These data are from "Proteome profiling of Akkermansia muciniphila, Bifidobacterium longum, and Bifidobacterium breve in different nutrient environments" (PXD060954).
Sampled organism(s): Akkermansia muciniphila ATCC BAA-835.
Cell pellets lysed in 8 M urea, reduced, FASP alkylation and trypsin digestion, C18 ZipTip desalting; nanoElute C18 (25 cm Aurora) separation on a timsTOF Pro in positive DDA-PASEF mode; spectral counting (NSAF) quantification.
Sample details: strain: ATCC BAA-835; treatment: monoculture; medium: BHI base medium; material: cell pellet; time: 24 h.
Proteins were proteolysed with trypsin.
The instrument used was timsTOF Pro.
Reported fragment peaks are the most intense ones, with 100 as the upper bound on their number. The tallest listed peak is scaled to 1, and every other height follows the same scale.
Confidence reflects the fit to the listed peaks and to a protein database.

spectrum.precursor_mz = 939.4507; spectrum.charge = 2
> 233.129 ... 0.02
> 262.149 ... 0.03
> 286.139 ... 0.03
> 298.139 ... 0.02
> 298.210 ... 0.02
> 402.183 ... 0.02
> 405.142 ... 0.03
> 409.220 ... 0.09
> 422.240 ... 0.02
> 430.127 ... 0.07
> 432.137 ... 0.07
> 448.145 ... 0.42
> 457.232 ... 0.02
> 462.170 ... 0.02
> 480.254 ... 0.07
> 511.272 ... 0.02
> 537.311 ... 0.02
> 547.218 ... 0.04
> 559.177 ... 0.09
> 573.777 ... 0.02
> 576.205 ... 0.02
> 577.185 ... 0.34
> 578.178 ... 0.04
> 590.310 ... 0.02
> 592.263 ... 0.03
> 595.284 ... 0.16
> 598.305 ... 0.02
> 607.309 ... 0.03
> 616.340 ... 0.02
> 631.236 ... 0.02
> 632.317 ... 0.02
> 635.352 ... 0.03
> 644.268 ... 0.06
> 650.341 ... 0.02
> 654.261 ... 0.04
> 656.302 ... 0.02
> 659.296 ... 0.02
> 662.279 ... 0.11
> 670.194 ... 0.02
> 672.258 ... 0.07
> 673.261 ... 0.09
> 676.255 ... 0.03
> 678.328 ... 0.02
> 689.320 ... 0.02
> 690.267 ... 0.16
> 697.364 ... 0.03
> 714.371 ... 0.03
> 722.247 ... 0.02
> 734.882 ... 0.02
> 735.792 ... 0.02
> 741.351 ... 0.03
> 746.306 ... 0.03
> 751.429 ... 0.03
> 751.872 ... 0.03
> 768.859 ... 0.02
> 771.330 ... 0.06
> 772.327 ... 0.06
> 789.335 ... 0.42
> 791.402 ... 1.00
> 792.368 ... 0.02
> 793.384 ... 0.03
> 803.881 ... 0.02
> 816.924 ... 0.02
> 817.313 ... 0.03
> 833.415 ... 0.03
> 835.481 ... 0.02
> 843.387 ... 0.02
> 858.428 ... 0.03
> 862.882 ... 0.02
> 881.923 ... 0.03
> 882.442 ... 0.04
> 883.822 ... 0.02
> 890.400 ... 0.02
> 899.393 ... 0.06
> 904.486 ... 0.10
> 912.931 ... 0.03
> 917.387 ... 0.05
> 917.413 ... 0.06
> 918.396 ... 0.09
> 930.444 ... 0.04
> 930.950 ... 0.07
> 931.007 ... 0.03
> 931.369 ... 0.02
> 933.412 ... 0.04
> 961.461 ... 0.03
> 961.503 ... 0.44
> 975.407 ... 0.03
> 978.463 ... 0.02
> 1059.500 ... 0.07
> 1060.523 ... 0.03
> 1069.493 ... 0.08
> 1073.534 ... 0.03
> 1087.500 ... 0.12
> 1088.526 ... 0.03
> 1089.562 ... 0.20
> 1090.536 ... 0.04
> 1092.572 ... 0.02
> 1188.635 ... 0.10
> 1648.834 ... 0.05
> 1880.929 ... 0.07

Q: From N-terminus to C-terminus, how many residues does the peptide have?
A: Length: 17 residues.

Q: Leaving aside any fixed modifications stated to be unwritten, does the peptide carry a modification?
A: Yes, the peptide carries dioxidation on W4.

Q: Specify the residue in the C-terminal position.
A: R = arginine.

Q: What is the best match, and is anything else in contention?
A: DGGW(+31.99)EIVQGLPVDAFSR, probability 90%

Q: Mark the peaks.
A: y2 262.15, internal VDA 286.14, internal GW(+31.99)E 405.14, y3 409.22, b4-H2O 430.13, b4 448.15, y4 480.25, b5-H2O 559.18, b5 577.19, y5 595.28, a6 662.28, b6-H2O 672.26, b6 690.27, b7-H2O 771.33, b7 789.34, y7 791.40, y16++ 881.92, b8-H2O 899.39, y8 904.49, b8 917.39, parent-H2O++ 930.44, parent-NH3++ 930.95, y9 961.50, a10 1059.50, b10-H2O 1069.49, b10 1087.50, y10 1089.56, y11 1188.64, y14 1648.83

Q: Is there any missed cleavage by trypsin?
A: None were missed.

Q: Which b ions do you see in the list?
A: b4, b5, b6, b7, b8 and b10.

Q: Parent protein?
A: Malate dehydrogenase (mdh, B2UKY5), residues 290 to 306.